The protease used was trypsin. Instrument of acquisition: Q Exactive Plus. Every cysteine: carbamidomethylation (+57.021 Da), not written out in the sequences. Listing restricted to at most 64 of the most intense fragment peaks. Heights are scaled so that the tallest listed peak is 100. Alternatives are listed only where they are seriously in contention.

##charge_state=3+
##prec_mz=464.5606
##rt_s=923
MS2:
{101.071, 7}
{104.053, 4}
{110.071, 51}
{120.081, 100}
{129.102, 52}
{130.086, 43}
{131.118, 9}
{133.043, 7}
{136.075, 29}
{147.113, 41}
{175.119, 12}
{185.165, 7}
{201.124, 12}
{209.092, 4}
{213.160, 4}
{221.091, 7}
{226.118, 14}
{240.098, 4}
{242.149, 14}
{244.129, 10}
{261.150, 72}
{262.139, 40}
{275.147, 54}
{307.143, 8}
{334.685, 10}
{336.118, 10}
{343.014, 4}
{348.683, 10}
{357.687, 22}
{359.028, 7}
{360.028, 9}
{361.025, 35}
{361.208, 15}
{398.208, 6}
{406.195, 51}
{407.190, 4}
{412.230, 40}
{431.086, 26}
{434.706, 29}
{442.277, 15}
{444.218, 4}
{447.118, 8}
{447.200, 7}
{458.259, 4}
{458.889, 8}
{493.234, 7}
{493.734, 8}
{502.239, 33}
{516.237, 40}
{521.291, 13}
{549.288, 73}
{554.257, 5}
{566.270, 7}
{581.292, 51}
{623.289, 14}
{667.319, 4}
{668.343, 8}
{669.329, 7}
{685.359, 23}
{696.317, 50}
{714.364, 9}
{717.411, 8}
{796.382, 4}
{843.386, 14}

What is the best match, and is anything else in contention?
RPTGHFN[Deamidated]GYVDK
Conf.: 99%

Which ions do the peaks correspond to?
147.113 y1, 262.139 y2, 361.208 y3, 581.292 y5, 696.317 y6, 843.386 y7, 412.230 b4, 549.288 b5, 275.147 b5^2, 348.683 b6^2, 406.195 b7^2, 434.706 b8^2, 516.237 b9^2, 623.289 b11^2, 129.102 y1-18, 130.086 y1-17, 244.129 y2-18, 521.291 a5, 458.889 precursor-17^3, 221.091 int GY, 336.118 int N[Deamidated]GY, 110.071 immonium H, 120.081 immonium F, 136.075 immonium Y

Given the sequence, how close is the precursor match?
m/z calculated: 464.5616. Resulting error: -2.1 ppm.